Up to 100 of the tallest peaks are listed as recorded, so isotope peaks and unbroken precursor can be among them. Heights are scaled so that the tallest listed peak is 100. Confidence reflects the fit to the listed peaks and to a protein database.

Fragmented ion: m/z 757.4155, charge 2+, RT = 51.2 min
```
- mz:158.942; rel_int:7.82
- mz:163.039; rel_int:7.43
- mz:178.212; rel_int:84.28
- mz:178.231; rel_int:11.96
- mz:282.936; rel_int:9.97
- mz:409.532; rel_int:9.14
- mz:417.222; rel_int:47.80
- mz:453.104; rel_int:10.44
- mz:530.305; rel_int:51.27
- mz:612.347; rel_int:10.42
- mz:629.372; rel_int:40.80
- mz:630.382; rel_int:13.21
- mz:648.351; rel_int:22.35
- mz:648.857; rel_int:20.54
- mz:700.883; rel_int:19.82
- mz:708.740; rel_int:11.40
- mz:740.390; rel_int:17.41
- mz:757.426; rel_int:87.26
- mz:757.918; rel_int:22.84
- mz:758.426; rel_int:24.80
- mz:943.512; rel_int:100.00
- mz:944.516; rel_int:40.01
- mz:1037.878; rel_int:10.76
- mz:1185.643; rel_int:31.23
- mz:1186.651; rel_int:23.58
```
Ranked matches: {"LSQK(+114.04)WQVINQR": 0.99}
Modifications: a diglycine remnant of ubiquitin on K4
Molecular formula: C66H108N22O19
Calculated monoisotopic mass: 1512.8161 Da
Precursor mass error: +0.2 ppm
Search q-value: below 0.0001
Taxon: Homo sapiens
Precursor neutral mass: 1512.816 Da
Ion assignments: 417.222 -> y3, 530.305 -> y4, 629.372 -> y5, 943.512 -> y7, 1185.643 -> y8, 700.883 -> y10^2, 612.347 -> y5-NH3, 944.516 -> y7 M+1, 1186.651 -> y8 M+1

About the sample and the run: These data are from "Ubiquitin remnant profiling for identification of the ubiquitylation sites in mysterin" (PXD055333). Origin (species): Homo sapiens. Conditions of this sample: strain: HEK293T; material: cells; genotype: mysterin RING finger mutant (H4014N) overexpression; extract: K-ε-GG ubiquitin remnant peptide enrichment. For digestion, trypsin was used. Spectra were acquired by HCD fragmentation; the instrument was Orbitrap Fusion Lumos.